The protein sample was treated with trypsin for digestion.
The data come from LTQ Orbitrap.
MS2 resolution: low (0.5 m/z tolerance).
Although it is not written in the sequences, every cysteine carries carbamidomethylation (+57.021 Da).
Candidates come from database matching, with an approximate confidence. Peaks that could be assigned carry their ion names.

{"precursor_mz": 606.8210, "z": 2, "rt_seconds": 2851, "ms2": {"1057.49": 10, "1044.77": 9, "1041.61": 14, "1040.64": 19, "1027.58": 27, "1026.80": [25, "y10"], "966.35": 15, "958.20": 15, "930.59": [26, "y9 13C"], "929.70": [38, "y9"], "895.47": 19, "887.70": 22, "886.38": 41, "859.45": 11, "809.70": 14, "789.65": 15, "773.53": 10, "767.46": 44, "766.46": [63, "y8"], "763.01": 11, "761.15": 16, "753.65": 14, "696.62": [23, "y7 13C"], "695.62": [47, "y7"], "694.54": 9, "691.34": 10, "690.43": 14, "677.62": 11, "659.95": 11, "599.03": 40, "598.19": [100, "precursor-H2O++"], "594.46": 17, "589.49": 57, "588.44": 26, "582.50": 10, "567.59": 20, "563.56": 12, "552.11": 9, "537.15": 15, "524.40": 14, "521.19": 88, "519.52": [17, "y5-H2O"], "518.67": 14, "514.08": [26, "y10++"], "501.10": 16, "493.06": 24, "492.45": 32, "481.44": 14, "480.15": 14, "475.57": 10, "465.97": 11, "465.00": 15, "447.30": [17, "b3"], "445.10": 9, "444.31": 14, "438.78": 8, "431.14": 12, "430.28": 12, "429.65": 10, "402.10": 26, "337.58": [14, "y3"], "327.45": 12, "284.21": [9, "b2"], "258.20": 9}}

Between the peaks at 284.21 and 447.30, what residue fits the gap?
That is a gap of 163.09, so it matches tyrosine (Y) (residue mass 163.06).

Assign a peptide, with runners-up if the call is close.
WPYAGTAEAIK[Label:13C(6)]
Confidence in the match: firm, 99%